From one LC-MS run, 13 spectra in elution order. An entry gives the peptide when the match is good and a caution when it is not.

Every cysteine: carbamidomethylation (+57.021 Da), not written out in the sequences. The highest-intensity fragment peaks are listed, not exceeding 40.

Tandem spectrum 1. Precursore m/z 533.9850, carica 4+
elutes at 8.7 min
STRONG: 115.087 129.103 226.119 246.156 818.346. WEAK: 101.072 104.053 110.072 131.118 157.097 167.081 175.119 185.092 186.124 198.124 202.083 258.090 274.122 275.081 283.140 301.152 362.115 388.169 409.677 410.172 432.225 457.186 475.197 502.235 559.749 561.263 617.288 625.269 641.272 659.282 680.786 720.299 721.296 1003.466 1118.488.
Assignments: {"Q immonium": 101.072, "M immonium": 104.053, "internal SP-CO": 157.097, "internal SP-H2O": 167.081, "y1": 175.119, "internal SP": 185.092, "internal GK": 186.124, "internal PQ-CO": 198.124, "internal NS": 202.083, "internal PQ": 226.119, "y2": 246.156, "internal PC": 258.090, "b2": 274.122, "internal CN": 275.081, "internal N(+0.98)GK": 301.152, "internal CNS": 362.115, "b3": 388.169, "y7²⁺": 409.677, "y4": 432.225, "b4-H2O": 457.186, "b4": 475.197, "y9²⁺": 502.235, "y10²⁺": 559.749, "y5": 561.263, "y11²⁺": 625.269, "b6-H2O": 641.272, "b6": 659.282, "y12-NH3²⁺": 680.786, "y6": 721.296, "y7": 818.346, "y9": 1003.466, "y10": 1118.488}
Interpretation: LCNSPSPQMN(+0.98)GKPCEGEAR
Match probability: 99%
Alternative assignments: none in contention
Mods: deamidation on N10 | Formula: C84H137N27O32S3 | Share of listed intensity explained: 73% | Source protein: Thrombospondin-1 (THBS1, P07996) | Protein's organism: Homo sapiens

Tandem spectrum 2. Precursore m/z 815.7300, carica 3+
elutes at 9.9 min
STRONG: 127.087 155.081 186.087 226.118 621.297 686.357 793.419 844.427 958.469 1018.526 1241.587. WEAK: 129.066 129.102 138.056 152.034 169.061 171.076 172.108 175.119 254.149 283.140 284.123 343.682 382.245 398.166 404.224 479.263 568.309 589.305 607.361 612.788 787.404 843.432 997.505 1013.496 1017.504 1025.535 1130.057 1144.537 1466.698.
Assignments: {"internal PG-CO": 127.087, "internal GA": 129.066, "internal PG": 155.081, "b2-NH3": 169.061, "y1": 175.119, "b2": 186.087, "internal QP": 226.118, "internal PGV": 254.149, "b3": 283.140, "internal GEP": 284.123, "y7²⁺": 343.682, "internal PGVK": 382.245, "internal PGEN": 398.166, "y4": 404.224, "internal PGAPGV": 479.263, "internal PGVKGE": 568.309, "y6": 589.305, "y13-NH3²⁺": 612.788, "y13²⁺": 621.297, "y7": 686.357, "y8": 787.404, "y9": 844.427, "y10": 958.469, "y22²⁺": 1017.504, "y25²⁺": 1130.057, "y12": 1144.537, "y13": 1241.587, "y16": 1466.698}
Interpretation: GQPGAPGVKGEPGAPGENGTPGQTGAR isolated at M+1
Match probability: 85%
Alternative assignments: GQ(+0.98)PGAPGVKGEPGAPGENGTPGQTGAR [5%]
Either deamidation, or the instrument picked a heavier isotope.
Mods: none | Formula: C101H162N34O37 | Share of listed intensity explained: 76% | Source protein: Collagen alpha-2(I) chain (COL1A2, P08123) | Protein's organism: Homo sapiens

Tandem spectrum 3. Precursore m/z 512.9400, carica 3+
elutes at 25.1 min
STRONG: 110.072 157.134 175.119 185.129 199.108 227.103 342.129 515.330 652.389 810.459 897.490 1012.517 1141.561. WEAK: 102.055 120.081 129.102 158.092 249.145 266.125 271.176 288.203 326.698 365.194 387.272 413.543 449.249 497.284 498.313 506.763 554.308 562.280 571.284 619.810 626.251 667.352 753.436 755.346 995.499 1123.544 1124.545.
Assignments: {"E immonium": 102.055, "H immonium": 110.072, "a2": 157.134, "y1-NH3": 158.092, "y1": 175.119, "b2": 185.129, "internal PE-CO": 199.108, "internal PE": 227.103, "internal HQ": 266.125, "y2-NH3": 271.176, "y2": 288.203, "y5²⁺": 326.698, "internal PED": 342.129, "internal HQV": 365.194, "y3": 387.272, "y11³⁺": 413.543, "y8²⁺": 449.249, "y9²⁺": 506.763, "y4": 515.330, "y10-H2O²⁺": 562.280, "y10²⁺": 571.284, "y11²⁺": 619.810, "y5": 652.389, "y12-H2O²⁺": 667.352, "y6": 753.436, "y7": 810.459, "y8": 897.490, "y9-NH3": 995.499, "y9": 1012.517, "y10-H2O": 1123.544, "y10-H2O isotope": 1124.545, "y10": 1141.561}
Interpretation: ALLPEDSGTHQVLR isolated at M+1
Match probability: 90%
Alternative assignments: none in contention
Mods: none | Formula: C66H110N20O22 | Share of listed intensity explained: 93% | Source protein: Polypeptide N-acetylgalactosaminyltransferase 5 (GALNT5, Q7Z7M9) | Protein's organism: Homo sapiens

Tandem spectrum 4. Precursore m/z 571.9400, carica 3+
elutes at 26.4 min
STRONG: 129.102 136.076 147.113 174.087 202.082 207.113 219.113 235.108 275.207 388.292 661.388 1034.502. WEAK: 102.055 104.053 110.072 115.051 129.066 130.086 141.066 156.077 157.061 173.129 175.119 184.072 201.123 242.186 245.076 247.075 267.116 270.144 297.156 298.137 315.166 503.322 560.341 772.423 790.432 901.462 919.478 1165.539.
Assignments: {"E immonium": 102.055, "M immonium": 104.053, "y1-H2O": 129.102, "y1-NH3": 130.086, "Y immonium": 136.076, "y1": 147.113, "internal SI-CO": 173.129, "a2": 174.087, "b2-H2O": 184.072, "internal SI": 201.123, "b2": 202.082, "internal AY-CO": 207.113, "internal AY": 235.108, "internal LK": 242.186, "internal DE": 245.076, "internal MD": 247.075, "y2": 275.207, "b3-H2O": 297.156, "b3-NH3": 298.137, "b3": 315.166, "y3": 388.292, "y4": 503.322, "y5": 560.341, "y6": 661.388, "y7-H2O": 772.423, "y7": 790.432, "y8-H2O": 901.462, "y8": 919.478, "y9": 1034.502, "y10": 1165.539}
Interpretation: NSIAYMDEETGN(+0.98)LKK
Match probability: 99%
Alternative assignments: none in contention
Mods: deamidation on N12 | Formula: C72H116N18O28S | Share of listed intensity explained: 84% | Source protein: Collagen alpha-2(I) chain (COL1A2, P08123) | Protein's organism: Homo sapiens

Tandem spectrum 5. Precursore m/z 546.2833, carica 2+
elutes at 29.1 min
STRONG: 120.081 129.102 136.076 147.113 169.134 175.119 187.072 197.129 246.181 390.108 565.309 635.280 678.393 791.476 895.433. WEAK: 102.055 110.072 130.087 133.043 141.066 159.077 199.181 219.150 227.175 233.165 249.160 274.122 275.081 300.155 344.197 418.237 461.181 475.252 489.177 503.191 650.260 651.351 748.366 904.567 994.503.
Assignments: {"F immonium": 120.081, "y1-H2O": 129.102, "y1-NH3": 130.087, "C(cam) immonium": 133.043, "y1": 147.113, "a2": 169.134, "b2": 197.129, "y2": 246.181, "internal LC": 274.122, "internal CGG": 275.081, "b3": 344.197, "internal CGGD": 390.108, "y5": 475.252, "y6": 635.280, "y7": 748.366, "y8": 895.433, "y9": 994.503}
Interpretation: PVFLCGGDVK
Match probability: 99%
Alternative assignments: none in contention
Mods: only the fixed ones | Formula: C49H78N12O14S | Share of listed intensity explained: 57% | Source protein: Procollagen C-endopeptidase enhancer 1 (PCOLCE, Q15113) | Protein's organism: Homo sapiens

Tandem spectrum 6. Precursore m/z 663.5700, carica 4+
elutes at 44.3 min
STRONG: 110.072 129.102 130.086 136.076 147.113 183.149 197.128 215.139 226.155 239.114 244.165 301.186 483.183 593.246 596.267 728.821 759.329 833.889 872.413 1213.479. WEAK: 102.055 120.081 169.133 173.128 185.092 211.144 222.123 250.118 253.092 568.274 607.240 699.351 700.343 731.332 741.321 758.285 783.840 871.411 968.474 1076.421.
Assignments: {"E immonium": 102.055, "H immonium": 110.072, "F immonium": 120.081, "y1-H2O": 129.102, "y1-NH3": 130.086, "Y immonium": 136.076, "y1": 147.113, "internal IP-CO": 183.149, "internal IP": 211.144, "y2-H2O": 226.155, "b2": 239.114, "y2": 244.165, "b4": 483.183, "a5": 568.274, "b5": 596.267, "y6": 699.351, "y12²⁺": 728.821, "a6": 731.332, "b6-H2O": 741.321, "internal PNCDRN(+0.98)": 758.285, "b6": 759.329, "y14²⁺": 833.889, "b7": 872.413}
Interpretation: THEDLYIIPIPNCDRN(+0.98)GNFHPK
Match probability: 75%
Alternative assignments: THEDLYIIPIPNCDRNGN(+0.98)FHPK [10%]
Localization is not certain.
Source protein: Insulin-like growth factor-binding protein 4 (IGFBP4, P22692) | Protein's organism: Homo sapiens

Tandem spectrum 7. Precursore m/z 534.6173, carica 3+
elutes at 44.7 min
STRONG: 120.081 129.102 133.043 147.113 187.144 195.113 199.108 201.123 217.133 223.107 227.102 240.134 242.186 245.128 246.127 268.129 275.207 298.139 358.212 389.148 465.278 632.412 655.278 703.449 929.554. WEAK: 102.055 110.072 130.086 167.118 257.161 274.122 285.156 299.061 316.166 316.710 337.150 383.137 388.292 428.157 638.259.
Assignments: {"E immonium": 102.055, "F immonium": 120.081, "y1-H2O": 129.102, "y1-NH3": 130.086, "C(cam) immonium": 133.043, "y1": 147.113, "y2": 275.207, "internal PEA": 298.139, "internal APF": 316.166, "y5²⁺": 316.710, "internal PFL": 358.212, "y3": 388.292, "internal CLD": 389.148, "y8²⁺": 465.278, "y5": 632.412, "b5-H2O": 655.278, "y6": 703.449, "y8": 929.554}
Interpretation: (+42.01)-EICLDPEAPFLKK
Match probability: 90%
Alternative assignments: none in contention
Mods: acetylation on the N-terminus | Formula: C73H116N16O22S | Share of listed intensity explained: 45% | Source protein: C-X-C motif chemokine 5 (CXCL5, P42830) | Protein's organism: Homo sapiens

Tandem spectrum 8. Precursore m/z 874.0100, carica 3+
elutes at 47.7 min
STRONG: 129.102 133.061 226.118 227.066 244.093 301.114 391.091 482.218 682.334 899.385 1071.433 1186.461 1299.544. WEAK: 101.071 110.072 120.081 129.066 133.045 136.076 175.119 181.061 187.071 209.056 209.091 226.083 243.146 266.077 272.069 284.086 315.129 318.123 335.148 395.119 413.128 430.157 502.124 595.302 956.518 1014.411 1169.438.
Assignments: {"Q immonium": 101.071, "F immonium": 120.081, "C(cam) immonium": 133.045, "y1": 175.119, "internal GE": 187.071, "b2-H2O": 226.083, "b2-NH3": 227.066, "internal NK": 243.146, "b2": 244.093, "b3-NH3": 284.086, "b3": 301.114, "internal QGE": 315.129, "y2-NH3": 318.123, "y2": 335.148, "internal CDD": 391.091, "b4-NH3": 413.128, "b4": 430.157, "y3": 482.218, "y4": 595.302, "y5": 682.334, "y7": 899.385, "y8": 1014.411, "y9": 1071.433, "y10-NH3": 1169.438, "y10": 1186.461, "y11": 1299.544}
Interpretation: DQGEQCDDMNKIN(+0.98)GDGCSLFCR
Match probability: 99%
Alternative assignments: none in contention
Mods: deamidation on N13 | Formula: C101H158N32O42S4 | Share of listed intensity explained: 69% | Source protein: Pappalysin-1 (PAPPA, Q13219) | Protein's organism: Homo sapiens

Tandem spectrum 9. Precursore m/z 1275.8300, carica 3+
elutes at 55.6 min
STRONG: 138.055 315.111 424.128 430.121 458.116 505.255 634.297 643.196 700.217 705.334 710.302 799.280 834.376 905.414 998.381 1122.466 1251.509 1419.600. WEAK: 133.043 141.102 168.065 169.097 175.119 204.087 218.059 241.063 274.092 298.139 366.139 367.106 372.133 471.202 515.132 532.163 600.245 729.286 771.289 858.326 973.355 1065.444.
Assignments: {"a1": 133.043, "internal PA-CO": 141.102, "internal PA": 169.097, "y1": 175.119, "internal GC": 218.059, "internal PAE": 298.139, "b3": 315.111, "internal PGCG": 372.133, "internal PGGCV": 471.202, "y4": 505.255, "b5": 532.163, "internal PGGCVE": 600.245, "y5": 634.297, "b6-NH3": 643.196, "b7-NH3": 700.217, "y6": 705.334, "y13²⁺": 710.302, "b8-NH3": 799.280, "y7": 834.376, "y8": 905.414, "b10-NH3": 998.381, "y9": 1065.444, "y10": 1122.466, "y11": 1251.509, "y13": 1419.600}
Interpretation: CPGCGQGVQAGCPGGCVEEEDGGSPAEGCAEAEGCLR isolated at M+1
Match probability: 85%
Alternative assignments: none in contention
Mods: only the fixed ones | Formula: C146H230N48O61S6 | Share of listed intensity explained: 74% | Source protein: Insulin-like growth factor-binding protein 6 (IGFBP6, P24592) | Protein's organism: Homo sapiens

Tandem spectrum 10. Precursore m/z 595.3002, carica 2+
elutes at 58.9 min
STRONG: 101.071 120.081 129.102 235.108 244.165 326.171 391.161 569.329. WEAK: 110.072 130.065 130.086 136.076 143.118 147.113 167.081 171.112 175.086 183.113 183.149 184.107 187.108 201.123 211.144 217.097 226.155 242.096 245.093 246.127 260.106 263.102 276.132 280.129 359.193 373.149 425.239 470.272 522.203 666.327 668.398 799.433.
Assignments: {"Q immonium": 101.071, "F immonium": 120.081, "y1-H2O": 129.102, "y1-NH3": 130.086, "y1": 147.113, "internal PL-CO": 183.149, "internal PL": 211.144, "y2-H2O": 226.155, "a2": 235.108, "y2": 244.165, "b2-H2O": 245.093, "internal QM": 260.106, "b2": 263.102, "internal FQ": 276.132, "internal PLD": 326.171, "y3": 359.193, "b3-H2O": 373.149, "b3": 391.161, "internal VPLD": 425.239, "b4": 522.203, "y5": 569.329, "y6": 668.398, "y7": 799.433}
Interpretation: N(+0.98)FQMVPLDPK
Match probability: 99%
Alternative assignments: none in contention
Mods: deamidation on N1 | Formula: C54H84N12O16S | Share of listed intensity explained: 85% | Source protein: Thrombospondin-2 (THBS2, P35442) | Protein's organism: Homo sapiens

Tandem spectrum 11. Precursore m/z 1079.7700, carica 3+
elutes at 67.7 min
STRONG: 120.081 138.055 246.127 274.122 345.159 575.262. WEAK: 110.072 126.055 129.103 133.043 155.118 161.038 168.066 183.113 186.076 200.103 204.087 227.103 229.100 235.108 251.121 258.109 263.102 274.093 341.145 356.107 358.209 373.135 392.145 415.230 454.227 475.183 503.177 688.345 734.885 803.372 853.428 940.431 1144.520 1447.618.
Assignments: {"H immonium": 110.072, "F immonium": 120.081, "y1-H2O": 129.103, "a1": 133.043, "internal AQ": 200.103, "internal FS": 235.108, "a2": 246.127, "internal QE": 258.109, "internal DF": 263.102, "b2": 274.122, "b3": 345.159, "y3": 358.209, "internal QED": 373.135, "internal EDF": 392.145, "y4": 415.230, "y5": 575.262, "y6": 688.345, "y7": 803.372, "y8": 940.431, "y10": 1144.520, "y13": 1447.618}
Interpretation: CLAQEDFMFSSDAGDDSTDGFHDICGPNK isolated at M+1
Match probability: 90%
Alternative assignments: none in contention
Mods: only the fixed ones | Formula: C134H194N36O52S3 | Share of listed intensity explained: 67% | Source protein: Vascular endothelial growth factor C (VEGFC, P49767) | Protein's organism: Homo sapiens

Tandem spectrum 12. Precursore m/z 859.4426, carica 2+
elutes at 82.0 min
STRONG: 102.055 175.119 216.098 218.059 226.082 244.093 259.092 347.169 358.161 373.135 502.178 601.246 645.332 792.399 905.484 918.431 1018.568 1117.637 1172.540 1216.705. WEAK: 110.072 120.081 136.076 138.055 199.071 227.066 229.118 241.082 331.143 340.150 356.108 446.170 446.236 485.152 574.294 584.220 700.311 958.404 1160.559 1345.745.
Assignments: {"E immonium": 102.055, "F immonium": 120.081, "y1": 175.119, "a2": 216.098, "b2-H2O": 226.082, "b2-NH3": 227.066, "internal EV": 229.118, "internal EE-H2O": 241.082, "b2": 244.093, "internal EE": 259.092, "internal EEV-H2O": 340.150, "y3": 347.169, "b3-NH3": 356.108, "internal EEV": 358.161, "b3": 373.135, "y4": 446.236, "b4-NH3": 485.152, "b4": 502.178, "y5": 574.294, "b5-NH3": 584.220, "b5": 601.246, "y6": 645.332, "b6": 700.311, "y7": 792.399, "y8": 905.484, "y9": 1018.568, "y10": 1117.637, "y11": 1216.705, "y12": 1345.745}
Interpretation: NEEEVVILFAQVGDR
Match probability: 99%
Alternative assignments: none in contention
Mods: none | Formula: C75H120N20O26 | Share of listed intensity explained: 85% | Source protein: Complement C1q tumor necrosis factor-related protein 1 (C1QTNF1, Q9BXJ1) | Protein's organism: Homo sapiens

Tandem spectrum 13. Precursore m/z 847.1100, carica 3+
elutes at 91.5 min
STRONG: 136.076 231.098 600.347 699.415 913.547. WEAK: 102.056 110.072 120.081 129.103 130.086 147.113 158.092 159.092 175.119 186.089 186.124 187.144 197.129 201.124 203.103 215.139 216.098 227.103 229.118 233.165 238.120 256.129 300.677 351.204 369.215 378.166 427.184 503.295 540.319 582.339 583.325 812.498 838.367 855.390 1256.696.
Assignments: {"E immonium": 102.056, "F immonium": 120.081, "Y immonium": 136.076, "y1-NH3": 158.092, "y1": 175.119, "internal LT-CO": 187.144, "internal VP": 197.129, "internal LS": 201.124, "a2": 203.103, "internal LT": 215.139, "internal TN": 216.098, "internal DI": 229.118, "b2": 231.098, "internal PGT-H2O": 238.120, "internal PGT": 256.129, "y6²⁺": 300.677, "internal PGTL": 369.215, "b3": 378.166, "y5": 503.295, "y6-H2O": 582.339, "y6-NH3": 583.325, "y6": 600.347, "y7": 699.415, "y8": 812.498, "b7-NH3": 838.367, "b7": 855.390, "y9": 913.547, "y12": 1256.696}
Interpretation: TEFLSNYLTNVDDITLVPGTLGR isolated at M+1
Match probability: 90%
Alternative assignments: none in contention
Mods: none | Formula: C113H180N28O38 | Share of listed intensity explained: 87% | Source protein: Autotaxin (ENPP2, Q13822) | Protein's organism: Homo sapiens

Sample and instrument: The biological material was derived from Homo sapiens. Sample conditions: material: cell culture supernatant; extract: secreted protein fraction; treatment: interleukin 1-beta; method: data-dependent LC-MS/MS, Q Exactive, label-free. Proteins were cut into peptides with trypsin. The fragmentation method was HCD.